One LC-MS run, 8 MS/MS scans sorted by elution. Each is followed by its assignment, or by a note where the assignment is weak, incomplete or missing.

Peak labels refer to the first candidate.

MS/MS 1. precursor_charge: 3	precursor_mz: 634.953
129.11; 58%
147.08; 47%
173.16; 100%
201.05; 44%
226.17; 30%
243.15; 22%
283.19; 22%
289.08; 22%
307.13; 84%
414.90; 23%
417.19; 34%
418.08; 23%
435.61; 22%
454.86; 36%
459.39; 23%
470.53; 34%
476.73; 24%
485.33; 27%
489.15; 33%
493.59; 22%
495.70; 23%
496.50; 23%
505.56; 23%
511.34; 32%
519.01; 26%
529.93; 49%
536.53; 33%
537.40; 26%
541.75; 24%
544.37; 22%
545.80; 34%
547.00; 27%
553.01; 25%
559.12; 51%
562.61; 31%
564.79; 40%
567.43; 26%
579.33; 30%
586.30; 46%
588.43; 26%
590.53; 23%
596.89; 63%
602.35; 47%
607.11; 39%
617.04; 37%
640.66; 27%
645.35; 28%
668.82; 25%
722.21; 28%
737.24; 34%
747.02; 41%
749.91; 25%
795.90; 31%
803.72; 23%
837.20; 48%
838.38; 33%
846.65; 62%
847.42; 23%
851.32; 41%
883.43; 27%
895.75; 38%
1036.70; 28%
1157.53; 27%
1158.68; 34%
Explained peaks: y1 at 147.08, y2 at 307.13, y5 at 607.11, y6 at 722.21, y7 at 851.32, y9 2+ at 519.01, y16 2+ at 895.75, b2 at 201.05, b5 at 485.33, b5 2+ at 243.15, b16 3+ at 586.30, y1-H2O at 129.11, y2-H2O at 289.08, b15-H3PO4 2+ at 749.91, a2 at 173.16
Top hit: ISIGNKSS(ph)GKEDANDC(cam)K [likely]; alternatively ISIGNKS(ph)SGKEDANDC(cam)K [long shot]
The doubt is over which residue is modified.

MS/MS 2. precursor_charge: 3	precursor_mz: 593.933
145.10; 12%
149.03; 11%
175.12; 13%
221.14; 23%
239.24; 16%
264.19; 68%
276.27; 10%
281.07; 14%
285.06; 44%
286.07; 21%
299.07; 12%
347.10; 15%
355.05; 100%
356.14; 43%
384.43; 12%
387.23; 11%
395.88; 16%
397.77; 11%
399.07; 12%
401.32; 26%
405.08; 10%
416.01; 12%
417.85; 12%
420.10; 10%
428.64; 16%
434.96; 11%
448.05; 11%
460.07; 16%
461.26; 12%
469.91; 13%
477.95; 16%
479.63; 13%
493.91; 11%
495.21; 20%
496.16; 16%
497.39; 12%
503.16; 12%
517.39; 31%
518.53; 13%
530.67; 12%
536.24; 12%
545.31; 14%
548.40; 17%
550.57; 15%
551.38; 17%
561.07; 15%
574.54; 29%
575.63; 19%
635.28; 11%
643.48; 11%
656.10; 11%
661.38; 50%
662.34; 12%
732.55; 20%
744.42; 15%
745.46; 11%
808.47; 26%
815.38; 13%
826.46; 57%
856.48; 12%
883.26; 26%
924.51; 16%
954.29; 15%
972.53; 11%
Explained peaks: y1 at 175.12, y2 at 276.27, y5 at 517.39, y6 at 574.54, y7 at 661.38, y8 at 808.47, b10 at 972.53, b11-H2O 2+ at 551.38, y5 M+1 at 518.53, y7 M+1 at 662.34
Top hit: RSSST(ph)GTGSAM(ox)SGGLATR [long shot]; alternatively RSSS(ph)TGTGSAM(ox)SGGLATR [long shot]; alternatively RSS(ph)STGTGSAM(ox)SGGLATR [long shot]; alternatively RS(ph)SSTGTGSAM(ox)SGGLATR [long shot]
The doubt is over which residue is modified.

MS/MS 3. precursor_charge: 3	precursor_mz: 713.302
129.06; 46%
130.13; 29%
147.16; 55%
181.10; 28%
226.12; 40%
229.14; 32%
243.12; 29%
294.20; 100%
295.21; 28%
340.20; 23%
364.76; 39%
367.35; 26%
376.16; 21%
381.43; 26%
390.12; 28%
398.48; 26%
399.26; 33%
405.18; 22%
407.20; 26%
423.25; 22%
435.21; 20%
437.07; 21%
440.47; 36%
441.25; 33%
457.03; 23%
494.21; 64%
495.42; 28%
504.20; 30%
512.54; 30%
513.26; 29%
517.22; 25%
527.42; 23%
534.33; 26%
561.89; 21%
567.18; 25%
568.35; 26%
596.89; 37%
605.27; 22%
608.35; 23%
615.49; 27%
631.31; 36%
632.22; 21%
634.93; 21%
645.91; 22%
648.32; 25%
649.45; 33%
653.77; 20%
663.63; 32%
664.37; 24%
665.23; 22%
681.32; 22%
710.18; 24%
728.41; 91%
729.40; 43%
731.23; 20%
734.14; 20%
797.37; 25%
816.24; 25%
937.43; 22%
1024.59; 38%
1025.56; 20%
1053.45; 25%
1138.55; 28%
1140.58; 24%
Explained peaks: y1 at 147.16, y2 at 294.20, y3 at 423.25, y4 at 494.21, y5 at 631.31, y6 at 728.41, y6 2+ at 364.76, y9 at 1053.45, y9 2+ at 527.42, y10 at 1140.58, y12 2+ at 663.63, b2 at 243.12, y1-H2O at 129.06, y3-H2O at 405.18, y7-H3PO4 at 797.37, y7-H3PO4 2+ at 399.26, b2-NH3 at 226.12, b5-H2O at 567.18, b6-H2O at 681.32, b10-H2O 2+ at 534.33, y6 M+1 at 729.40
Top hit: QNNNNNNANSGTS(ph)PHAEFK [very likely]
Chemical formula: C82H125N30O36P

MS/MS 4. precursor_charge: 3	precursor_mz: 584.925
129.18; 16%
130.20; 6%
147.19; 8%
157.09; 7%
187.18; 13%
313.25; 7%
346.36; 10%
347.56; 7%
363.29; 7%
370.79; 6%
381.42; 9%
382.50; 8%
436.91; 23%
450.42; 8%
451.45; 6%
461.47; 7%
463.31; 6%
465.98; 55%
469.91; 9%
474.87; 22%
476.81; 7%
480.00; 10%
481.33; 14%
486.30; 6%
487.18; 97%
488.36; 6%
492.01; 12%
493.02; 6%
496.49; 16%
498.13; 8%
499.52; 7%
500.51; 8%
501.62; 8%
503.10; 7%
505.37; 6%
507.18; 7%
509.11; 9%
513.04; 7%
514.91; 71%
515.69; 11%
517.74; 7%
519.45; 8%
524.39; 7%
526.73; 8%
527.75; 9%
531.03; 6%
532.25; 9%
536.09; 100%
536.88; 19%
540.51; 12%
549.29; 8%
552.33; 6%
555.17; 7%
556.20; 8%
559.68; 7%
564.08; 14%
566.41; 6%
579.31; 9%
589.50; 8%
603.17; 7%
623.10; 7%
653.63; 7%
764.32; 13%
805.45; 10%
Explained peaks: y1 at 147.19, y4 at 492.01, y7 at 764.32, y9 2+ at 474.87, b7 at 805.45, y1-H2O at 129.18, y9-H2O 2+ at 465.98, y5 or b6-H3PO4 at 579.31
Top hit: VHS(ph)GSEQLANASEDTK [toss-up]; alternatively VHSGS(ph)EQLANASEDTK [toss-up]
The doubt is over which residue is modified.

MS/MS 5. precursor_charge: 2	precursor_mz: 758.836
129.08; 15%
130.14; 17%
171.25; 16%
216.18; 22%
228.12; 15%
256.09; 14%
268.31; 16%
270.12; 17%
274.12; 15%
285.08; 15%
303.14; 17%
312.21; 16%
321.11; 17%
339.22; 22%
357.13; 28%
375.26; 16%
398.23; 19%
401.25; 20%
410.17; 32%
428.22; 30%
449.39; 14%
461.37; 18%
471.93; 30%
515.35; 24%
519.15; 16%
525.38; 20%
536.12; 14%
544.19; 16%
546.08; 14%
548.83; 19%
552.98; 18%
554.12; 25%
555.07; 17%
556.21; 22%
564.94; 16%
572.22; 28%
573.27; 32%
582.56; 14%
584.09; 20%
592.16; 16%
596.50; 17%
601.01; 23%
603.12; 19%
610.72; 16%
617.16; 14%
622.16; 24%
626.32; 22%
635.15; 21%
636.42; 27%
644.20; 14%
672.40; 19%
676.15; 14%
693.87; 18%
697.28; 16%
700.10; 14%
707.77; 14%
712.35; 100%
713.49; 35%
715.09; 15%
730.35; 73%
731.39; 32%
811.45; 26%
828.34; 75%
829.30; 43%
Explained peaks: y3 at 401.25, y4 at 471.93, y8 at 828.34, b3 at 274.12, b4 at 375.26, y1-NH3 at 130.14, y2-H3PO4 at 216.18, y3-H3PO4 at 303.14, y8-H3PO4 at 730.35, b3-H2O at 256.09, b4-H2O at 357.13, b6-H2O at 572.22, b7-NH3 at 672.40, y5-H3PO4 or a5 at 461.37, b6-NH3 or y12-H3PO4 2+ at 573.27, y8 M+1 at 829.30
Top hit: EGSTNTVPATSASS(ph)K [toss-up]; alternatively EGSTNTVPATS(ph)ASSK [long shot]; alternatively EGSTNTVPATSAS(ph)SK [long shot]
The doubt is over which residue is modified.

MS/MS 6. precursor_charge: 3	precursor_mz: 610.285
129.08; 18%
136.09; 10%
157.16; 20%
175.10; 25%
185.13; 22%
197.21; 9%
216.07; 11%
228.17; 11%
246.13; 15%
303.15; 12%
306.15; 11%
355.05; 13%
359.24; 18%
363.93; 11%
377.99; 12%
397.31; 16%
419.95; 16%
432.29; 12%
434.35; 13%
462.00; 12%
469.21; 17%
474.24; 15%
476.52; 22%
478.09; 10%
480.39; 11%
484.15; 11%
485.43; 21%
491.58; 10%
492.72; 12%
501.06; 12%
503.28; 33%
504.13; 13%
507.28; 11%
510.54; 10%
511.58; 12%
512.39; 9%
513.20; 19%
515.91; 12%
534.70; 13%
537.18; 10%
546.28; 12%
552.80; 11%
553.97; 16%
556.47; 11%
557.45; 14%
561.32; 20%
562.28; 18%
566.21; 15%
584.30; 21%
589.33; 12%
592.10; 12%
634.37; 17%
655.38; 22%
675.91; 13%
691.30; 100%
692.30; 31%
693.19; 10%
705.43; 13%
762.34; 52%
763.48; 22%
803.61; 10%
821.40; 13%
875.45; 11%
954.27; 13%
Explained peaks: y1 at 175.10, y2 at 246.13, y3 at 303.15, y4 at 432.29, y5 at 503.28, y6 at 634.37, y7 at 691.30, y8 at 762.34, y9 at 875.45, b2 at 185.13, b10 2+ at 534.70, y2-H2O at 228.17, b10-H3PO4 2+ at 485.43, a2 or y1-H2O at 157.16, y5 M+1 at 504.13, y7 M+1 at 692.30, y8 M+1 at 763.48
Top hit: SPTKSS(ph)ATNLAGMAEGAR [long shot]; alternatively SPTKSSAT(ph)NLAGMAEGAR [long shot]; alternatively SPTKS(ph)SATNLAGMAEGAR [long shot]; alternatively S(ph)PTKSSATNLAGMAEGAR [long shot]
The doubt is over which residue is modified.

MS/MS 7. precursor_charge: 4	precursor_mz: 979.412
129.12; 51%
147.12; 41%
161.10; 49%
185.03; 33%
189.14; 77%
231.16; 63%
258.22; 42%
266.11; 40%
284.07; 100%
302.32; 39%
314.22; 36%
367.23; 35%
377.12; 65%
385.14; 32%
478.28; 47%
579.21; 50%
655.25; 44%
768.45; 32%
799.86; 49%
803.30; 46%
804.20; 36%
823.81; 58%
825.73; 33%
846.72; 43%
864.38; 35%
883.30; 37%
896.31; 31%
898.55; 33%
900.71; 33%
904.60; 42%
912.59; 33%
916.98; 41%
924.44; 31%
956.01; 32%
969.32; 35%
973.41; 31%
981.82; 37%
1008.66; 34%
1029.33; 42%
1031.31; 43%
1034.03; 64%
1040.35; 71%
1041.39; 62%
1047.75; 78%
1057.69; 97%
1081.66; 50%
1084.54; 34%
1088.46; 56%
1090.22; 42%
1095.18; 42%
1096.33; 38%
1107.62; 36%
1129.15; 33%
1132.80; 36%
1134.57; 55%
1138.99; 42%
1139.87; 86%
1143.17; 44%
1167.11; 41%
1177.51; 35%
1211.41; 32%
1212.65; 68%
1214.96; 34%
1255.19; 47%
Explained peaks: y1 at 147.12, y3 at 377.12, y4 at 478.28, y5 at 579.21, y8 at 896.31, y10 at 1040.35, y12 at 1212.65, y17 2+ at 916.98, y18 2+ at 981.82, y20 2+ at 1081.66, b2 at 189.14, y1-H2O at 129.12, a2 at 161.10
Top hit: TSITET(ph)YGDDKHS(ph)GTSLENIHQQGDGSEGMTTTEK [long shot]; alternatively TSITETYGDDKHS(ph)GT(ph)SLENIHQQGDGSEGMTTTEK [long shot]; alternatively TSITETYGDDKHS(ph)GTS(ph)LENIHQQGDGSEGMTTTEK [long shot]; alternatively TSITETY(ph)GDDKHS(ph)GTSLENIHQQGDGSEGMTTTEK [long shot]
The doubt is over which residue is modified.

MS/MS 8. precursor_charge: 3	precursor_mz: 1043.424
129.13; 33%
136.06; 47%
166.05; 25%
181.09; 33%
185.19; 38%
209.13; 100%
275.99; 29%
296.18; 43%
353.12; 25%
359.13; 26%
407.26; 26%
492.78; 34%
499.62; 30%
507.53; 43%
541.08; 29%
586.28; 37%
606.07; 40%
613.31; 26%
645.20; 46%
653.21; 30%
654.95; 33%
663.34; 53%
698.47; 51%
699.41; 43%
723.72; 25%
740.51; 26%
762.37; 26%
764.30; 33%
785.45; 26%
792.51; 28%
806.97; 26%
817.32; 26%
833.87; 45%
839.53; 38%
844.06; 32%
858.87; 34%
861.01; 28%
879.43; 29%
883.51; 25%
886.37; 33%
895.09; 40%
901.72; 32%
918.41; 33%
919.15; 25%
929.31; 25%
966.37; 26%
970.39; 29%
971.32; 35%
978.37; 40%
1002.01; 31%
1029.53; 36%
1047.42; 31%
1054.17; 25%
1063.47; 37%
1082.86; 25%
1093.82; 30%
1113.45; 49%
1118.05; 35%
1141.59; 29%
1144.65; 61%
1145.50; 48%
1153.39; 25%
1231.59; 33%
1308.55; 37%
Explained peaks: y3 at 407.26, y6 at 663.34, y7 at 764.30, y8 at 879.43, y9 at 978.37, b2 at 209.13, b3 at 296.18, b7 at 762.37, b11 at 1308.55, b11 2+ at 654.95, y1-H2O at 129.13, y12-H3PO4 at 1231.59, a2 at 181.09, imm(Y) at 136.06
Top hit: AHSTYSDHDMYAQYES(ph)PSVDTGAQMEK [likely]; alternatively AHSTYSDHDMYAQYESPS(ph)VDTGAQMEK [long shot]
The doubt is over which residue is modified.

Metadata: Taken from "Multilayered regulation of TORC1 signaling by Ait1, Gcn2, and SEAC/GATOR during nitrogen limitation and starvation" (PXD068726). Sample organism: Saccharomyces cerevisiae. The study examines how the TORC1 regulators Ait1, Gcn2 and SEAC/GATOR tune TORC1 signalling in budding yeast as cells shift from glutamine to proline medium and then to complete nitrogen starvation. Phosphoproteomics, with total protein measured from the enrichment flow-through, is compared across mutant strains and nitrogen conditions. Digestion enzyme: trypsin. Spectrometer: Orbitrap Fusion Lumos. Fragment masses are of low resolution, good to about 0.5 m/z.